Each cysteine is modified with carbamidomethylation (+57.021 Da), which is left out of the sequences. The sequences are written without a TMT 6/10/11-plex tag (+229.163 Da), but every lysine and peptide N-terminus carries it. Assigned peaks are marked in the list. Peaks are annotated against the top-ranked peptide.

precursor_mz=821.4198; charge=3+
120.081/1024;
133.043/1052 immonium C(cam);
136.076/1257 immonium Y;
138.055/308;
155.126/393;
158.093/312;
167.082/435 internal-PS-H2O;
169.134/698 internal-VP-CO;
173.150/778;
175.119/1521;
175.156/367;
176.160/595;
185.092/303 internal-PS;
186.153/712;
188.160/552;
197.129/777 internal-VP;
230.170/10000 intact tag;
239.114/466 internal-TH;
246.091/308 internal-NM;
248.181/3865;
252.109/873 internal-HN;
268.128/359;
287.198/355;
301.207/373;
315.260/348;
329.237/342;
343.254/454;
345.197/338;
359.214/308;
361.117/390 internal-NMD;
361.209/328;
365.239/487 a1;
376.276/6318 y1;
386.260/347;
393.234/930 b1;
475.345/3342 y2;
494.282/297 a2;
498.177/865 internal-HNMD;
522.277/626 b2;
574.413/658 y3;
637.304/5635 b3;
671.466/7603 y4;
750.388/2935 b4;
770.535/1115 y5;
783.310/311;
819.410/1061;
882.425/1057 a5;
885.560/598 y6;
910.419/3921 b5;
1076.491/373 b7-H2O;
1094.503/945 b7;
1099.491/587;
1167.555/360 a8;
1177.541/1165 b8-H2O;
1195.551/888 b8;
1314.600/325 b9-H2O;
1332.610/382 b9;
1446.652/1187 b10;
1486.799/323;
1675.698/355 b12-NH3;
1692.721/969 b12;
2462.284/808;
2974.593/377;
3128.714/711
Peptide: YEDICPSTHNMDVPVVK 99%
Chemical formula: C102[13C]8H174N24[15N]2O33S2; Monoisotopic mass: 2461.2387 Da; Mass error: -0.5 ppm; Bond coverage: 15 of 16; Order not shown by the fragments: P6-S7

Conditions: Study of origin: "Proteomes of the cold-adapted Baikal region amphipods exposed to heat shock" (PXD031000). Recorded for this sample: organism: Gammarus lacustris; material: whole body; mixed conditions: heat shock (24.6 °C, 24 h), control 6 °C before and after exposition, pooled reference. Proteolysis: trypsin. Analysis was carried out on Q Exactive. Multiply charged fragments may be listed at their singly charged m/z, since the data were charge-deconvoluted.